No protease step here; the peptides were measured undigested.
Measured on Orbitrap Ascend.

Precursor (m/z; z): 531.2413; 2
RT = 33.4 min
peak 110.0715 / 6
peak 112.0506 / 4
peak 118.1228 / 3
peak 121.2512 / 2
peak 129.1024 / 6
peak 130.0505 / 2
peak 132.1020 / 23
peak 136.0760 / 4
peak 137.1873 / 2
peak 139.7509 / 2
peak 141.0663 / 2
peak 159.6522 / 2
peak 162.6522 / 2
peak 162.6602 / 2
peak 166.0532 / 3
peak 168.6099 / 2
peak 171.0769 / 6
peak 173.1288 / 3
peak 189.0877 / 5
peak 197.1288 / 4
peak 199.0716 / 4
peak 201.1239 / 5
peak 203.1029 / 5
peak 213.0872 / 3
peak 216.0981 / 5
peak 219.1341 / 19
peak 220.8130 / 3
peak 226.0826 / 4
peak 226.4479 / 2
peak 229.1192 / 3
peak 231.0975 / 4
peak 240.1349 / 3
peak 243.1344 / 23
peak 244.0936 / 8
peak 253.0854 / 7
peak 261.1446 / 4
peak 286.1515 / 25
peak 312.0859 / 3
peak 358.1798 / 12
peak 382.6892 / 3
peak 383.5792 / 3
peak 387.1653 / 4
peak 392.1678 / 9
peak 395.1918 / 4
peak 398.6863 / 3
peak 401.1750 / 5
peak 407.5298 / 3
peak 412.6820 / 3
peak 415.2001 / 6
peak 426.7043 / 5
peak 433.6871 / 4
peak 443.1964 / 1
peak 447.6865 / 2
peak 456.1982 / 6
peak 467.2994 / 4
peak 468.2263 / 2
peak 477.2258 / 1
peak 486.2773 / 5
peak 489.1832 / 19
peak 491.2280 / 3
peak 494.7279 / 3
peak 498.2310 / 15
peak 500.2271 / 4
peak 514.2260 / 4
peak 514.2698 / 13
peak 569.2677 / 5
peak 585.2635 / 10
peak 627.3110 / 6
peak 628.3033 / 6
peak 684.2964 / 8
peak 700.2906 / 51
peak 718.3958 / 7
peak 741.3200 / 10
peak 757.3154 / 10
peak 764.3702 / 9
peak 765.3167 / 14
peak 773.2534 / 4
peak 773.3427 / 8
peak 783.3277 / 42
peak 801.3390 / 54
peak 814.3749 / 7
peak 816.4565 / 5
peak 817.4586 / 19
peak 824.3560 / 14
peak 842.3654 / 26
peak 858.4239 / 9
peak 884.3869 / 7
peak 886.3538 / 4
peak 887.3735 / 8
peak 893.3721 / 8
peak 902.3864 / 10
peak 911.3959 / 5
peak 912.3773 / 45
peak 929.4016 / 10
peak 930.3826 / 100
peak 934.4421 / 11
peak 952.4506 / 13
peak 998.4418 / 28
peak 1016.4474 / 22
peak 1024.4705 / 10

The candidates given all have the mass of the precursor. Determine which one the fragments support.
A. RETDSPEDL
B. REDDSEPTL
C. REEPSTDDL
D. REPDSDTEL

REPDSDTEL, choice D.

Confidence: confident, 99%
What each peak is:
| m/z | ion |
|---|---|
| 132.1020 | y1 |
| 203.1029 | int(TE-28) |
| 213.0872 | int(PD) |
| 231.0975 | int(TE) |
| 243.1344 | y2-18 |
| 261.1446 | y2 |
| 286.1515 | b2 |
| 392.1678 | b7-18(2+) |
| 401.1750 | b7(2+) |
| 498.2310 | b4 |
| 585.2635 | b5 |
| 700.2906 | b6 |
| 773.3427 | a7 |
| 783.3277 | b7-18 |
| 801.3390 | b7 |
| 902.3864 | a8 |
| 912.3773 | b8-18 |
| 930.3826 | b8 |